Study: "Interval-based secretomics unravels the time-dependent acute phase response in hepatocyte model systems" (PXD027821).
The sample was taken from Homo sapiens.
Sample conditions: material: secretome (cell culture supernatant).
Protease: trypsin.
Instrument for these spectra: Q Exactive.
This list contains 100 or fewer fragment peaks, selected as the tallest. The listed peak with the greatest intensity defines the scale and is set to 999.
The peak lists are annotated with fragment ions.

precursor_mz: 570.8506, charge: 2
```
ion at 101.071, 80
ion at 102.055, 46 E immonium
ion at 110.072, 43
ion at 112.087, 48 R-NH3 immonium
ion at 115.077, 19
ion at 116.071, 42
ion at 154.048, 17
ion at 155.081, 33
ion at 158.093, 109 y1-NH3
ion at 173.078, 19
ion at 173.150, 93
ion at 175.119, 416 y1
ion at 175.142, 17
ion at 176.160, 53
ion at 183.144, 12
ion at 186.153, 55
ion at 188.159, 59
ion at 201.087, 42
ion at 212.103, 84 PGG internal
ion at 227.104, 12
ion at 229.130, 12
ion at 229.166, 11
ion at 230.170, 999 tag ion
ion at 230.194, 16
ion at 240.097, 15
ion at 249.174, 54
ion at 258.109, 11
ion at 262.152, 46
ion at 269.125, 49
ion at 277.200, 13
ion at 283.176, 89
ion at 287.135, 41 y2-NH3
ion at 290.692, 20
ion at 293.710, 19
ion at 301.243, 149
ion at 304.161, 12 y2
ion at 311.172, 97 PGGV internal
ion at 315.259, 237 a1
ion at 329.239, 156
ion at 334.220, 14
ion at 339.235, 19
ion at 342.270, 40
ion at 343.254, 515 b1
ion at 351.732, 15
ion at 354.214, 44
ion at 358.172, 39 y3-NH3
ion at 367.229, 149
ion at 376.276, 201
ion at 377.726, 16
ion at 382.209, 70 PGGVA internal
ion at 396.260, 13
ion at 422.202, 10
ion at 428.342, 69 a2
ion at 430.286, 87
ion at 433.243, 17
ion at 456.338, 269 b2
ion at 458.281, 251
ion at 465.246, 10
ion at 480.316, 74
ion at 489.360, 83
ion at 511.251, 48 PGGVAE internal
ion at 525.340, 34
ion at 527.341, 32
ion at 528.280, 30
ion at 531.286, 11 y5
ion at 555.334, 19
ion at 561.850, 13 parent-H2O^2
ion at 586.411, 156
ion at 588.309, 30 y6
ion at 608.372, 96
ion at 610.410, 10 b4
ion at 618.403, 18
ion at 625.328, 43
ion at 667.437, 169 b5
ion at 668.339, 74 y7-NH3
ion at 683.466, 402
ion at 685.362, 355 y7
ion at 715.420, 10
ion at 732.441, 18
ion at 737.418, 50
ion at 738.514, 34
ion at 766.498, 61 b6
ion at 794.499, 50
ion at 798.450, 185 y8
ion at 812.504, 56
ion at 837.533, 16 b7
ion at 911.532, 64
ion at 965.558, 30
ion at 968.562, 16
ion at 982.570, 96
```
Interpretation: (tmt)-IIPGGVAER - 0.99
Formula: C48[13C]4H90N13[15N]O14 | Monoisotopic mass: 1139.6865 Da | From protein: Protein lin-7 homolog A (LIN7A, O14910) | Location: 137-145 | Taxon: Homo sapiens | Stretches of unproven order: none